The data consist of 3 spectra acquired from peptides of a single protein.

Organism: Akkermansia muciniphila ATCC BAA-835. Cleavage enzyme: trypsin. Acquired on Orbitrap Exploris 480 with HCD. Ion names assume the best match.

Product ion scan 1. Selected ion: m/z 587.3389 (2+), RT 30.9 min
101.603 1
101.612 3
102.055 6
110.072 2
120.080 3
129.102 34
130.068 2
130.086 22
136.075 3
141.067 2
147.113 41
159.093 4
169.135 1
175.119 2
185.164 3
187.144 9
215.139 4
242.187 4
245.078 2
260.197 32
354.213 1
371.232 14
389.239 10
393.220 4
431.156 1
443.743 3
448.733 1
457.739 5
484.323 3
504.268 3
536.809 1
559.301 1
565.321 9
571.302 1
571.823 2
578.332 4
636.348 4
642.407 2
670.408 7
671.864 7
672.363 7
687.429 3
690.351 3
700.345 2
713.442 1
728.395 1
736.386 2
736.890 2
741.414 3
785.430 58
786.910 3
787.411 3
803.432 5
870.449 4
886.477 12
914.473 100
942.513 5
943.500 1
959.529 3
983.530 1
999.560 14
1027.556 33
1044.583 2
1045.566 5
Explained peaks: 147.113 = y1+ +K, 260.197 = y2+ +L, 389.239 = y3+ +E, 504.268 = y4+ +D, 690.351 = y5+ +W, 803.432 = y6+ +L, 959.529 = y7+ +R, 536.809 = y8++ +L, 215.139 = b2+ +TL, 484.323 = b4+ +RL, 670.408 = b5+ +W, 785.430 = b6+ +D, 393.220 = b6++, 914.473 = b7+ +E, 457.739 = b7++, 1027.556 = b8+ +L, 129.102 = y1-H2O+, 130.086 = y1-NH3+, 242.187 = y2-H2O+, 371.232 = y3-H2O+, 942.513 = y7-NH3+, 354.213 = b3-NH3+, 448.733 = b7-H2O++, 187.144 = a2+, 642.407 = a5+, 886.477 = a7+, 999.560 = a8+, 578.332 = p-H2O++, 245.078 = internal DE, 431.156 = internal WDE, 571.302 = internal RLWD, 102.055 = immonium E, 159.093 = immonium W
Suggested sequence: TLRLWDELK
Posterior probability: 0.90

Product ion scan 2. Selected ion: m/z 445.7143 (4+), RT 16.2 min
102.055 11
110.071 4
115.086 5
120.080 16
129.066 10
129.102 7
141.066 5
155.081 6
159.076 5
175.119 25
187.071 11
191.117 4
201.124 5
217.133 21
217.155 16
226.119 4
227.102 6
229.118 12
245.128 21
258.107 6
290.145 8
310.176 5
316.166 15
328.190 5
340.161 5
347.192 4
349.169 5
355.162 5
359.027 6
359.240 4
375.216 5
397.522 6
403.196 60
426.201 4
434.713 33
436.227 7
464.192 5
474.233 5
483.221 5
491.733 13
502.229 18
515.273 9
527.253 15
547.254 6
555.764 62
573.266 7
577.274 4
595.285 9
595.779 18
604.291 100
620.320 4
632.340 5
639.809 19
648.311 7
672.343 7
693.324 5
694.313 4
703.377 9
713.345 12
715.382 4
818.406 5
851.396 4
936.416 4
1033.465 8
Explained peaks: 175.119 = y1+ +R, 290.145 = y2+ +D, 434.713 = y7++, 491.733 = y8++ +N, 527.253 = y9++ +A, 555.764 = y10++ +G, 604.291 = y11++ +P, 403.196 = y11+++, 639.809 = y12++ +A, 713.345 = y13++ +F, 129.066 = b2+ +AG, 258.107 = b3+ +E, 355.162 = b4+ +P, 502.229 = b5+ +F, 573.266 = b6+ +A, 851.396 = y7-NH3+, 426.201 = y7-NH3++, 483.221 = y8-NH3++, 547.254 = y10-NH3++, 595.285 = y11-H2O++, 595.779 = y11-NH3++, 474.233 = a5+, 155.081 = internal PG, 217.133 = internal PF-CO, 226.119 = internal APG, 227.102 = internal EP, 245.128 = internal PF, 316.166 = internal PFA, 340.161 = internal PGAN, 694.313 = internal PMHGRD, 102.055 = immonium E, 110.071 = immonium H, 120.080 = immonium F
Suggested sequence: AGEPFAPGANPMHGRDR
Posterior probability: 0.99
Likely co-fragmented peptide: ADAWVAEK [z=2] - 187.071 = b2+, 347.192 = y3+, 632.340 = y5+, 703.377 = y6+, 818.406 = y7+

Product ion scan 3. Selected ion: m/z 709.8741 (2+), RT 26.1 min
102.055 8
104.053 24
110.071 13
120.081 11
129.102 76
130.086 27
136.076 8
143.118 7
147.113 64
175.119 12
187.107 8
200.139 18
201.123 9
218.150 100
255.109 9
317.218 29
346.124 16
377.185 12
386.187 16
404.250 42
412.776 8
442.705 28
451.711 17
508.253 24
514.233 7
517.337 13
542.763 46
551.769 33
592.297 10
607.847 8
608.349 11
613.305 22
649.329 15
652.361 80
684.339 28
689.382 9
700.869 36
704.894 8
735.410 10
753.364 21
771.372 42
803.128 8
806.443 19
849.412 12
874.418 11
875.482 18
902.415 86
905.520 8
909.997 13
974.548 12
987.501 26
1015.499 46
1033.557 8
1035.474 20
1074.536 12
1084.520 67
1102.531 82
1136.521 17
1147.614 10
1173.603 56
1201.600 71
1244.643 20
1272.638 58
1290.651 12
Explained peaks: 147.113 = y1+ +K, 218.150 = y2+ +A, 317.218 = y3+ +V, 404.250 = y4+ +S, 517.337 = y5+ +L, 735.410 = y7+ +SM, 806.443 = y8+ +A, 905.520 = y9+ +V, 1147.614 = y12+ +NGA, 652.361 = y13++ +R, 514.233 = b5+, 613.305 = b6+ +V, 684.339 = b7+ +A, 771.372 = b8+ +S, 386.187 = b8++, 902.415 = b9+ +M, 451.711 = b9++, 1015.499 = b10+ +L, 508.253 = b10++, 1102.531 = b11+ +S, 551.769 = b11++, 1201.600 = b12+ +V, 1272.638 = b13+ +A, 129.102 = y1-H2O+, 130.086 = y1-NH3+, 200.139 = y2-H2O+, 201.123 = y2-NH3+, 255.109 = b2-NH3+, 753.364 = b8-H2O+, 377.185 = b8-H2O++, 442.705 = b9-H2O++, 1084.520 = b11-H2O+, 542.763 = b11-H2O++, 592.297 = b12-H2O++, 874.418 = a9+, 987.501 = a10+, 1074.536 = a11+, 1173.603 = a12+, 1244.643 = a13+, 700.869 = p-H2O++, 187.107 = internal SV, 104.053 = immonium M
Suggested sequence: DRNGAVASMLSVAK
Posterior probability: 0.99
Likely co-fragmented peptide: TEDVVSVGDVVTAK [z=2] - 346.124 = b3+, 689.382 = y7+, 875.482 = y9+, 974.548 = y10+

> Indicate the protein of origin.
Formate acetyltransferase (Amuc_1543, B2ULH7).

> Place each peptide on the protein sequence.
TLRLWDELK (57-65), AGEPFAPGANPMHGRDR (627-643), DRNGAVASMLSVAK (642-655).

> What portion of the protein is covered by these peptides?
Coverage: 38 of 755 residues, 5%.